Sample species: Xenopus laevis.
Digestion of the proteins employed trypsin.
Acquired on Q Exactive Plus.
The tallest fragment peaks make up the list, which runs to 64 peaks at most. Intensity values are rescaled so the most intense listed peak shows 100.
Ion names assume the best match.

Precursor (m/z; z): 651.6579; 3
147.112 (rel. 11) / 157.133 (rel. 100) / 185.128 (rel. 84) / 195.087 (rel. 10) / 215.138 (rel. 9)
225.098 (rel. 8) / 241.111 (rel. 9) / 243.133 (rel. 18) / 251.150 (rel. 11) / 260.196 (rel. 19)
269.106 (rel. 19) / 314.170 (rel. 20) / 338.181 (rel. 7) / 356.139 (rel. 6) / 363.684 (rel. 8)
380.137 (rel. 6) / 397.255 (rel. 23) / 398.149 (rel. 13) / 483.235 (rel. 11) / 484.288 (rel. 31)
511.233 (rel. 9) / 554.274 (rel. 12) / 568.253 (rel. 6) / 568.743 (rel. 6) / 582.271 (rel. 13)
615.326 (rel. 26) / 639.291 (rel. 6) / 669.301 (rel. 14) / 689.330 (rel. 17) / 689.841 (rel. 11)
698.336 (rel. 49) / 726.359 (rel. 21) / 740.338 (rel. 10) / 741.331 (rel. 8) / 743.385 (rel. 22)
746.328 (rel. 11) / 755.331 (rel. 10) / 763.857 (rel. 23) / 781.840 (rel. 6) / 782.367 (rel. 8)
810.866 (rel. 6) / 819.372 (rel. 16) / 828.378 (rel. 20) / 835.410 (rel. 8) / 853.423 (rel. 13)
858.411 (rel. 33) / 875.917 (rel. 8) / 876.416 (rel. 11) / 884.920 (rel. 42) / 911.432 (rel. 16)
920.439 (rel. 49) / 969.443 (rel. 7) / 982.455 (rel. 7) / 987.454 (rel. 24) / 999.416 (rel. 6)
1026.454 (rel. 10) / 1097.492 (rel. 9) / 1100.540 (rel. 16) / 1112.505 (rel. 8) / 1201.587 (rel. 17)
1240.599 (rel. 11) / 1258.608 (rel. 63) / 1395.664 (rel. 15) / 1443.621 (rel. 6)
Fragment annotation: {"147.112": "y1 +K", "260.196": "y2 +L", "397.255": "y3 +H", "484.288": "y4 +S", "615.326": "y5 +M", "743.385": "y6 +Q", "858.411": "y7 +D", "987.454": "y8 +E", "1100.540": "y9 +L", "1201.587": "y10 +T", "1258.608": "y11 +G", "1395.664": "y12 +H", "698.336": "y12^2", "763.857": "y13^2 +M", "828.378": "y14^2 +E", "884.920": "y15^2 +I", "920.439": "y16^2 +A", "185.128": "b2 +IA", "853.423": "b8", "726.359": "y6-NH3", "363.684": "y6-NH3^2", "969.443": "y8-H2O", "1240.599": "y11-H2O", "689.330": "y12-H2O^2", "819.372": "y14-H2O^2", "875.917": "y15-H2O^2", "911.432": "y16-H2O^2", "835.410": "b8-H2O", "157.133": "a2", "195.087": "internal HG", "215.138": "internal TL", "225.098": "internal SH", "241.111": "internal MH-CO", "243.133": "internal IE", "251.150": "internal HL", "269.106": "internal MH", "314.170": "internal AIE", "338.181": "internal SHL", "356.139": "internal MSH", "380.137": "internal EMH-H2O", "398.149": "internal EMH", "511.233": "internal IEMH", "876.416": "y15-H2O^2 iso1"}
Peptide candidates:
  IAIEMHGTLEDQMSHLK | 99%
Molecular formula: C83H137N23O27S2 | Monoisotopic mass: 1951.9496 Da | Precursor mass error: +1.2 ppm | Explained intensity: 84% | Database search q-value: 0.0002 | Precursor neutral mass: 1951.952 Da | Residues the ladder does not order: none